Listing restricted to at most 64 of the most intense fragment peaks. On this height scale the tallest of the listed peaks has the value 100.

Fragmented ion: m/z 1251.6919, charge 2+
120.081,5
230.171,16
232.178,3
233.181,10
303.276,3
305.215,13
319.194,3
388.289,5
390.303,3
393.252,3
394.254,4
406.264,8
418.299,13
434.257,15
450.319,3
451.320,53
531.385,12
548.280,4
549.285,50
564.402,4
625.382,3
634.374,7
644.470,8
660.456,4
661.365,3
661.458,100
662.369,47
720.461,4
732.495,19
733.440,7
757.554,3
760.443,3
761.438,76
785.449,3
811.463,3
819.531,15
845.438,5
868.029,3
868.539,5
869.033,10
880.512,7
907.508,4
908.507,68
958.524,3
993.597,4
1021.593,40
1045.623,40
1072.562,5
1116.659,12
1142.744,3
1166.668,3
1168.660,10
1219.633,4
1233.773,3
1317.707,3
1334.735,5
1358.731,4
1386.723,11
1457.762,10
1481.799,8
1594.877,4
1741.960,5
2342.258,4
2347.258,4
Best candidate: [TMTpro]-EDLVFIFW[Dioxidation]APESAPLK[TMTpro]
Confidence: 0.90
Other candidates: n/a
Mods: a TMTpro tag on the N-terminus, dioxidation on W8 and a TMTpro tag on K16; Theoretical neutral mass: 2501.3703 Da; Precursor mass error: -0.4 ppm; Bond coverage: 14 of 15; Measured neutral mass: 2501.369 Da; Order not fixed by the main ion series: P10-E11
Assignments: 120.081: imm F | 305.215: tag ion | 406.264: a(1) | 434.257: b(1) | 451.320: y(1) | 549.285: b(2) | 564.402: y(2) | 634.374: a(3) | 661.458: y(3) | 662.369: b(3) | 732.495: y(4) | 733.440: a(4) | 761.438: b(4) | 819.531: y(5) | 880.512: a(5) | 908.507: b(5) | 993.597: a(6) | 1021.593: b(6) | 1045.623: y(7) | 1116.659: y(8) | 1168.660: b(7) | 1317.707: y(9)-NH3 | 1334.735: y(9) | 1358.731: a(8) | 1386.723: b(8) | 1457.762: b(9) | 1481.799: y(10) | 1594.877: y(11) | 1741.960: y(12)

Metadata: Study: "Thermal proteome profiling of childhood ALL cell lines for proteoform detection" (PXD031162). Sample source (organism): Homo sapiens. Sample conditions: material: cells; health: childhood B cell precursor acute lymphoblastic leukemia; extract: soluble protein after heat treatment; fraction: 56. Proteolysis was carried out with trypsin. Run on Q Exactive HF, fragmented with HCD.